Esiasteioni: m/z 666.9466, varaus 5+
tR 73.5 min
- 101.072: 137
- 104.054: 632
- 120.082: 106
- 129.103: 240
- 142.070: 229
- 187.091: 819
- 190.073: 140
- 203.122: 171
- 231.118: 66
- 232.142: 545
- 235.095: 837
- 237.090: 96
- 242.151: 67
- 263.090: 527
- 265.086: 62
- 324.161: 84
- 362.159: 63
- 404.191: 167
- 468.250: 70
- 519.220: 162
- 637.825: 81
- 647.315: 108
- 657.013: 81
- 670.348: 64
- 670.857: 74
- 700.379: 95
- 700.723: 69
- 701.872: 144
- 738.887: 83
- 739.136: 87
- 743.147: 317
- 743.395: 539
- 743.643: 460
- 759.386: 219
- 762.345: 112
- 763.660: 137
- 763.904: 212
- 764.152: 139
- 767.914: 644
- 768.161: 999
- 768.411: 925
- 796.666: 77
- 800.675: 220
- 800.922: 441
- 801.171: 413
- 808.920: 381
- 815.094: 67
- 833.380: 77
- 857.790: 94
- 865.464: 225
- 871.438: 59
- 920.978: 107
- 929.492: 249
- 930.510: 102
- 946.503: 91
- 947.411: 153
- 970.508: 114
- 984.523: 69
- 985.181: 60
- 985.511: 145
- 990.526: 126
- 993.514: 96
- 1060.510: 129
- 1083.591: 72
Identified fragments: 232.142: y2, 404.191: y4, 519.220: y5, 647.315: y6, 324.161: y6++, 762.345: y7, 833.380: y8, 1060.510: y10, 637.825: y12++, 701.872: y13++, 468.250: y13+++, 759.386: y14++, 808.920: y15++, 865.464: y16++, 929.492: y17++, 993.514: y18++, 700.379: y19+++, 815.094: y22+++, 857.790: y23+++, 990.526: y27+++, 263.090: b2, 362.159: b3, 920.978: y17-NH3++, 984.523: y18-H2O++, 235.095: a2, 101.072: immonium Q, 104.054: immonium M
First choice: MMVGNNLKDTQLQQIVDKTIINADKDGDGR 99%
PTMs: none
Molecular formula: C138H236N42O49S2
Monoisotopic mass: 3329.6708 Da
Taxon: Homo sapiens
Precursor neutral mass: 3329.697 Da
Order not fixed by the main ion series: G4-L7, D9-Q11, T19-I20, I21-N22, G27-D28, G29-R30

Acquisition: The sample was sourced from Homo sapiens. Recorded for this sample: extract: whole proteome; method: triplex SILAC (light/medium/heavy), basic reversed-phase fractionation, Q Exactive; silac mix: light DMSO, medium lenalidomide 1 uM, heavy lenalidomide 10 uM; fraction: 17. Peptides were produced with trypsin as the protease. How were the ions fragmented? By HCD.